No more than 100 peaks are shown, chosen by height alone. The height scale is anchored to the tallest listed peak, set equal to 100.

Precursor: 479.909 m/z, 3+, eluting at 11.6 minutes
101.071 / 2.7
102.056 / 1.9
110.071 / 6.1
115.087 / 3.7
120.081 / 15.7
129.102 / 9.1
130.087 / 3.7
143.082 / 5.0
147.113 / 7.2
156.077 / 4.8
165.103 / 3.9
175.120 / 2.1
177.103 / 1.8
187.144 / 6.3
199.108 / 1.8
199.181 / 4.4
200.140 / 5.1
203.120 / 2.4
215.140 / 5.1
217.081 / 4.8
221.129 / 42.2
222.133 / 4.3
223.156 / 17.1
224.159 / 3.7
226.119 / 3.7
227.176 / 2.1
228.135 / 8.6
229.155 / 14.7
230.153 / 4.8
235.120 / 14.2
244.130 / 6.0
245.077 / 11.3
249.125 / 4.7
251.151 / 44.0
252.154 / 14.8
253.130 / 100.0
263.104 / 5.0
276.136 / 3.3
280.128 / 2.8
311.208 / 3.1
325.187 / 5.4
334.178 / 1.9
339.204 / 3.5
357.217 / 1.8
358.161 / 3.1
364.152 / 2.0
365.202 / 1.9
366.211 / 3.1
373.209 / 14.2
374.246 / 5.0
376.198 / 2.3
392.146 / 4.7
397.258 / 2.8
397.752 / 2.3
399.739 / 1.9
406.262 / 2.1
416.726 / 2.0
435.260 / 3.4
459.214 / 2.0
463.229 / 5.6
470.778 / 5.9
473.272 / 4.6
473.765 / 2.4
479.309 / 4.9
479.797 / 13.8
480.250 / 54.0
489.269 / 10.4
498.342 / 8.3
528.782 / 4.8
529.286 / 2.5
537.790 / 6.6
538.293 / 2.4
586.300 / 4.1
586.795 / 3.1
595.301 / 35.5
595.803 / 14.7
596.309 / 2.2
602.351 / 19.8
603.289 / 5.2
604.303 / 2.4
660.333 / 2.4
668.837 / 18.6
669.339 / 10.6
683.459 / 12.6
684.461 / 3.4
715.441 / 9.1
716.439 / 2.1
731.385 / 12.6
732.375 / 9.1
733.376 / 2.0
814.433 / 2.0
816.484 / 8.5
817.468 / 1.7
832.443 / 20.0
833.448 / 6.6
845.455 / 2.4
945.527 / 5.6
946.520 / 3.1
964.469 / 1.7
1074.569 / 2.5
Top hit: TFDEITKTEPEK, near certain, 99%
Chemical formula: C63H100N14O24
Monoisotopic mass: 1436.7035 Da
Share of listed intensity explained: 31%
Bond coverage: 7 of 11
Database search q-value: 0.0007
Observed mass: 1436.705 Da
Termini: one end was not made by the enzyme
Residues whose order the peaks leave open: T6-E9, P10-E11
What each peak is: 102.056 [imm E] | 120.081 [imm F] | 129.102 [y1-18] | 130.087 [y1-17] | 147.113 [y1] | 221.129 [a2] | 222.133 [a2 isotope] | 249.125 [b2] | 358.161 [internal DEI] | 364.152 [b3] | 373.209 [y3] | 392.146 [internal FDE] | 416.726 [y7^2+] | 473.272 [y8^2+] | 528.782 [y9-18^2+] | 529.286 [y9-18^2+ isotope] | 537.790 [y9^2+] | 538.293 [y9^2+ isotope] | 586.300 [y10-18^2+] | 595.301 [y10^2+] | 595.803 [y10^2+ isotope] | 596.309 [y10^2+ 2nd isotope] | 668.837 [y11^2+] | 669.339 [y11^2+ isotope] | 814.433 [y7-18] | 832.443 [y7] | 833.448 [y7 isotope] | 945.527 [y8] | 1074.569 [y9]

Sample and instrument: Protease for the digest: trypsin. Spectra were recorded on Orbitrap Exploris 480 using HCD fragmentation.